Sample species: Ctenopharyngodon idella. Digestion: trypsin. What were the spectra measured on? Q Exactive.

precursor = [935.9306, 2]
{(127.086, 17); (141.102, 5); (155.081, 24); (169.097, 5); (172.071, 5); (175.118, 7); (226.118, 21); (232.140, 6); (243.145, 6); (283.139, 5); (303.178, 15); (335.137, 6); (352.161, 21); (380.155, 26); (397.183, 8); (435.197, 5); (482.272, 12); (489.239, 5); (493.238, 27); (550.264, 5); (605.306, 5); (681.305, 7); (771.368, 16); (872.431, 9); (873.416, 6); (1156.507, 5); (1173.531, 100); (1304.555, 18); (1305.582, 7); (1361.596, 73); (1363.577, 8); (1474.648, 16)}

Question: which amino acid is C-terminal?
R (arginine).

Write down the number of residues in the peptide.
Number of residues: 20.

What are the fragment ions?
a2 at 127.086 | int PA-CO at 141.102 | b2 at 155.081 | int PA at 169.097 | int GN at 172.071 | y1 at 175.118 | b3 at 226.118 | y2 at 232.140 | b4 at 283.139 | y3 at 303.178 | b5-NH3 at 380.155 | b5 at 397.183 | y5 at 489.239 | b6-NH3 at 493.238 | b7-NH3 at 550.264 | y14++ at 681.305 | y8 at 771.368 | y9 at 872.431 | y12-NH3 at 1156.507 | y12 at 1173.531 | y13 at 1304.555 | y14 at 1361.596

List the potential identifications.
GPAGNIGMP[Oxidation]GMTGPQGEAGR
How sure: good
Lower-ranked matches: GPAGNIGMPGM[Oxidation]TGPQGEAGR, speculative

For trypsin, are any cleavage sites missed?
There are none.

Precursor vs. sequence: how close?
The m/z calculates to 935.9304, so the error is +0.3 ppm.

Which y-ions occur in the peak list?
y1, y2, y3, y5, y8, y9, y12, y13 and y14.

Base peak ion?
m/z 1173.531 represents y12, namely the last 12 residues (PGMTGPQGEAGR), charge 1+.